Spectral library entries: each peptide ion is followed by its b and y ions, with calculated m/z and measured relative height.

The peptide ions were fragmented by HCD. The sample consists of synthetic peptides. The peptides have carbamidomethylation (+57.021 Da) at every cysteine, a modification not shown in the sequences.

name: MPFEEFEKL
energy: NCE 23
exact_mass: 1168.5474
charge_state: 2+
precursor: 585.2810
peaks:
519.761 | 999 y8++
1038.514 | 599 y8
941.461 | 355 y7
910.365 | 287 b7
471.234 | 123 y7++
260.197 | 122 y2
794.393 | 100 y6
634.254 | 83 b5
665.350 | 80 y5
229.101 | 80 b2
132.102 | 74 y1
536.308 | 69 y4
781.323 | 63 b6
376.169 | 54 b3

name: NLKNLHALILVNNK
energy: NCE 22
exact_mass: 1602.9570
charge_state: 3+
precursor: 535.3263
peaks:
396.230 | 999 b7++
452.772 | 909 b8++
700.435 | 727 y6
360.711 | 694 b6++
688.922 | 693 y12++
587.351 | 664 y5
509.314 | 565 b9++
565.856 | 460 b10++
474.267 | 432 y4
813.519 | 378 y7
884.556 | 307 y8
228.134 | 230 b2
375.199 | 137 y3
720.415 | 133 b6
624.875 | 82 y11++
615.390 | 48 b11++
261.156 | 46 y2

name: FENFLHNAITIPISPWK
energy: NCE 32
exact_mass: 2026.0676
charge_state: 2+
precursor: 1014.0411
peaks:
727.414 | 999 y6
430.245 | 781 y3
517.277 | 489 y4
1086.537 | 260 b9
1239.710 | 260 y11
973.453 | 246 b8
391.161 | 237 b3
1376.769 | 225 y12
788.373 | 210 b6
1300.668 | 192 b11
333.192 | 189 y2
538.230 | 189 b4
902.416 | 188 b7
941.545 | 182 y8
1125.667 | 152 y10
688.888 | 132 y12++
1187.584 | 128 b10
277.118 | 115 b2
1054.630 | 110 y9
840.498 | 95 y7
147.113 | 62 y1
651.314 | 30 b5
1489.853 | 29 y13
875.986 | 25 y15++
745.430 | 25 y13++
630.361 | 21 y5
1510.805 | 20 b13

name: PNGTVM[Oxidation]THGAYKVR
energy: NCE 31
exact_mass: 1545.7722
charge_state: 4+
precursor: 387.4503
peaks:
415.735 | 999 y7++
175.119 | 982 y1
693.404 | 918 y6
539.777 | 726 y9++
466.259 | 640 y8++
274.187 | 636 y2
589.311 | 512 y10++
402.282 | 306 y3
830.463 | 284 y7
269.124 | 257 b3
347.206 | 247 y6++
370.172 | 241 b4
469.241 | 239 b5
212.103 | 232 b2
565.346 | 202 y4
668.346 | 149 y12++
456.206 | 141 b9++
393.210 | 139 y10+++
636.383 | 127 y5
426.892 | 89 y11+++
283.176 | 72 y4++

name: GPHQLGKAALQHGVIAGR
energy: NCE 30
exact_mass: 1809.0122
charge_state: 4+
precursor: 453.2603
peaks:
572.352 | 999 y6
416.262 | 854 y4
546.817 | 681 y11++
552.653 | 596 y16+++
355.209 | 454 y7++
432.570 | 431 b13+++
511.299 | 426 y10++
303.178 | 370 y3
515.330 | 334 y5
709.410 | 282 y7
413.563 | 275 b12+++
551.312 | 234 b11++
590.305 | 207 b6
475.780 | 202 y9++
395.222 | 174 b8++
359.703 | 168 b7++
487.283 | 140 b10++
292.140 | 139 b3
533.283 | 134 b5
430.741 | 133 b9++
155.081 | 133 b2
420.199 | 124 b4
465.593 | 107 b14+++
648.352 | 103 b13++
419.238 | 95 y8++
837.469 | 88 y8
639.375 | 85 y13++
232.140 | 78 y2
175.119 | 72 y1
610.865 | 68 y12++
695.917 | 65 y14++
407.579 | 65 y12+++
506.967 | 61 y15+++
697.886 | 44 b14++
208.634 | 43 y4++
718.399 | 36 b7
503.288 | 32 b15+++
364.881 | 24 y11+++
325.191 | 23 b10+++

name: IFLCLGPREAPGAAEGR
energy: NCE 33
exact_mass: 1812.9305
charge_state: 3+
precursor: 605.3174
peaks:
777.396 | 999 y15++
850.930 | 519 y16++
720.854 | 468 y14++
584.297 | 226 y12++
640.839 | 210 y13++
261.160 | 193 b2
657.331 | 128 y7
232.140 | 98 y2
555.786 | 72 y11++
560.279 | 35 y6
728.369 | 31 y8
329.169 | 31 y7++
374.244 | 21 b3
175.119 | 21 y1
857.411 | 19 y9
432.220 | 14 y4
534.274 | 12 b4
503.257 | 8 y5
1157.614 | 8 b10
361.183 | 4 y3

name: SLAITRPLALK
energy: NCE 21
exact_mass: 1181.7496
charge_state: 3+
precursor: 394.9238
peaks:
491.824 | 999 y9++
456.305 | 126 y8++
201.123 | 123 b2
399.763 | 50 y7++
548.366 | 32 y10++
147.113 | 29 y1
272.160 | 23 b3
260.197 | 11 y2
798.520 | 9 y7
541.371 | 7 y5
349.240 | 3 y6++
331.234 | 3 y3
385.245 | 2 b4
321.700 | 2 b6++
697.472 | 1 y6
923.567 | 1 b9
271.189 | 1 y5++
911.604 | 1 y8
444.318 | 1 y4
462.287 | 1 b9++
642.393 | 1 b6
486.292 | 1 b5

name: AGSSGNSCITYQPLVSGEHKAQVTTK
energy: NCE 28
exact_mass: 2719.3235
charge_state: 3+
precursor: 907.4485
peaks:
747.917 | 999 y14++
944.002 | 851 y17++
1494.828 | 589 y14
1185.622 | 437 y11
1080.560 | 366 y19++
1000.544 | 338 y18++
893.478 | 337 y16++
1124.076 | 308 y20++
1284.691 | 208 y12
349.208 | 207 y3
593.315 | 168 y11++
1209.608 | 139 y22++
1098.590 | 133 y10
647.372 | 121 y6
912.526 | 110 y8
775.467 | 108 y7
811.947 | 106 y15++
216.098 | 89 b3
1181.097 | 88 y21++
456.767 | 84 y8++
248.160 | 83 y2
642.849 | 80 y12++
549.799 | 76 y10++
576.335 | 76 y5
1226.511 | 74 b12
1397.775 | 71 y13
448.277 | 71 y4
129.066 | 64 b2
474.194 | 60 b6
147.113 | 55 y1
303.130 | 51 b4
834.341 | 48 b9
1622.886 | 45 y15
699.391 | 43 y13++
561.226 | 42 b7

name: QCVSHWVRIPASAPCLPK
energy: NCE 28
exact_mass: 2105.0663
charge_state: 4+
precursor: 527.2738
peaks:
614.333 | 999 y5
307.670 | 778 y5++
244.166 | 403 y2
747.916 | 374 y13++
573.643 | 288 y15+++
606.666 | 251 y16+++
654.876 | 190 y12++
660.010 | 171 y17+++
517.280 | 137 y4
746.878 | 122 b13++
685.370 | 103 y6
544.633 | 103 y14+++
772.402 | 95 y7
357.250 | 93 y3
711.359 | 89 b12++
343.189 | 62 y6++
147.113 | 54 y1
667.843 | 52 b11++
605.342 | 45 y11++
940.492 | 44 y9
306.632 | 35 b5++
289.096 | 29 b2
583.798 | 29 b9++
474.575 | 29 b12+++
612.256 | 29 b5
843.439 | 26 y8
470.750 | 16 y9++
859.962 | 15 y15++
632.324 | 15 b10++
816.446 | 15 y14++
498.254 | 13 b13+++
875.419 | 13 b15++
445.564 | 12 b11+++